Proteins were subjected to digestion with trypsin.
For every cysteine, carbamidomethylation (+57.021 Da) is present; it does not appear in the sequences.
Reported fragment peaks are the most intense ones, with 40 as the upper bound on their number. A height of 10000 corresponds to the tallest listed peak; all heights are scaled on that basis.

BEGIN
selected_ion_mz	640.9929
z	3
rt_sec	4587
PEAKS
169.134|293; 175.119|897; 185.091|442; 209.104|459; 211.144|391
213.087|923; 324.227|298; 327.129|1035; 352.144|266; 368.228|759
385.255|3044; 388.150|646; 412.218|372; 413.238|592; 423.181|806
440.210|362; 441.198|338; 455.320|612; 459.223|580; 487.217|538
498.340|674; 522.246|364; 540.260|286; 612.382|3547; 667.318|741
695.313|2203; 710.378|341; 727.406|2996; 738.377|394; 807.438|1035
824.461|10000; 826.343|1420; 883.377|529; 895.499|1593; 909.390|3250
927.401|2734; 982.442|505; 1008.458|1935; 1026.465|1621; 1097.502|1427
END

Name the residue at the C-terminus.
R, arginine.

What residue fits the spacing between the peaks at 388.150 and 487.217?
Spacing 99.067 -> valine (V), residue mass 99.068.

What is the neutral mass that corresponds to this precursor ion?
Neutral mass: 1919.957 Da; formula: (m/z − 1.00728) × 3.

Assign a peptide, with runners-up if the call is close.
(-17.03)-QEFVAHMTVAPDNLPLR
Assignment confidence: 0.99

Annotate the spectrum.
y1 (175.119); int(AH) (209.104); int(LP) (211.144); a2 (213.087); int(LPL) (324.227); int(PDN) (327.129); y3-NH3 (368.228); y3 (385.255); b3 (388.150); int(PDNL) (440.210); a4 (459.223); b4 (487.217); y4 (498.340); y5 (612.382); a6 (667.318); b6 (695.313); y6-NH3 (710.378); y6 (727.406); y7-NH3 (807.438); y7 (824.461); y8 (895.499); b8-H2O (909.390); b8 (927.401); b9-H2O (1008.458); b9 (1026.465); b10 (1097.502)

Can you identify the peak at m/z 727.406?
m/z 727.406 is due to y6, that is, the last 6 residues (DNLPLR), charge 1+.

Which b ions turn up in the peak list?
b3, b4, b6, b8, b9 and b10.

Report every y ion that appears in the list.
y1, y3, y4, y5, y6, y7 and y8.

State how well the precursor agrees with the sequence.
Against the calculated m/z of 640.9927, the error is +0.3 ppm.